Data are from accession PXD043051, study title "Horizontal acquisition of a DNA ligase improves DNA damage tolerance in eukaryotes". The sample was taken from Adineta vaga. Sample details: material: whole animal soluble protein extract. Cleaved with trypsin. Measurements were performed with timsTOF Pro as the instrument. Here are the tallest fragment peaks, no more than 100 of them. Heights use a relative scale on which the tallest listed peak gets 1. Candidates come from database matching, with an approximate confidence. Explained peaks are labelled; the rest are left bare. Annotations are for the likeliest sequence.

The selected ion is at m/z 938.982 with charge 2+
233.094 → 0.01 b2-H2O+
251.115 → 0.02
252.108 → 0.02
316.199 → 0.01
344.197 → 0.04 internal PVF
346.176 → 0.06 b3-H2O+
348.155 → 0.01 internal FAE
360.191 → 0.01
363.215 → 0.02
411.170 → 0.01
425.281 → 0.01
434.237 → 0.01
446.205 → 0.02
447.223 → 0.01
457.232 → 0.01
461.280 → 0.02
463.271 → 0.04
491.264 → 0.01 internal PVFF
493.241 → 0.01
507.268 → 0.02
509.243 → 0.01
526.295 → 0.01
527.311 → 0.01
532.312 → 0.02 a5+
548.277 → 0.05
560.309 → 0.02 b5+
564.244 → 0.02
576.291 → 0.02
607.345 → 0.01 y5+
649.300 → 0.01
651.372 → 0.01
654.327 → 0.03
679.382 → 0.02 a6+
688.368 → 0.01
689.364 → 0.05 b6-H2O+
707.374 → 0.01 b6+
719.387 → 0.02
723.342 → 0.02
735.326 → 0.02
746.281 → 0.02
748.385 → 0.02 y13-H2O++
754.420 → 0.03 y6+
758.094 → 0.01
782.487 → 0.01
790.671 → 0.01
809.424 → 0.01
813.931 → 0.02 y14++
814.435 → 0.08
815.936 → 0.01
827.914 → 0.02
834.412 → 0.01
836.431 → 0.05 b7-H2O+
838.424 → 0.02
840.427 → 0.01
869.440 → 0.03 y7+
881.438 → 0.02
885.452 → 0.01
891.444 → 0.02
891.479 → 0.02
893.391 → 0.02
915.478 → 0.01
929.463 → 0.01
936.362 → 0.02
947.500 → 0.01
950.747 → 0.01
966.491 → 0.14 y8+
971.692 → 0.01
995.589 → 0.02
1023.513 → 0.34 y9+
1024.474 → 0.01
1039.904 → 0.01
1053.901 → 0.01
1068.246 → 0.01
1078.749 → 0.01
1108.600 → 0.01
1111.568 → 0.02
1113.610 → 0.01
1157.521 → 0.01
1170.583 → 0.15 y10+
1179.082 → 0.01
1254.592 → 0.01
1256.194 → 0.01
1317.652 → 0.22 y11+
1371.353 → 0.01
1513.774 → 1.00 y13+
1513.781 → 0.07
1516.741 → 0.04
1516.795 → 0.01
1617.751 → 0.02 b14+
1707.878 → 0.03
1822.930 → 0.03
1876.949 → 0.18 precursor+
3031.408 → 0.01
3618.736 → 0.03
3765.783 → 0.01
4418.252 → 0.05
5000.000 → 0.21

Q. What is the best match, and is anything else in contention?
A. YSIPVFFGPDFFAEIK
Probability: 99%
Could also be: none

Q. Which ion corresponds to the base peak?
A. m/z 1513.774 is due to y13+, that is, the last 13 residues (PVFFGPDFFAEIK), charge 1+.

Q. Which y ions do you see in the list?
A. y5, y6, y7, y8, y9, y10, y11, y13 and y14.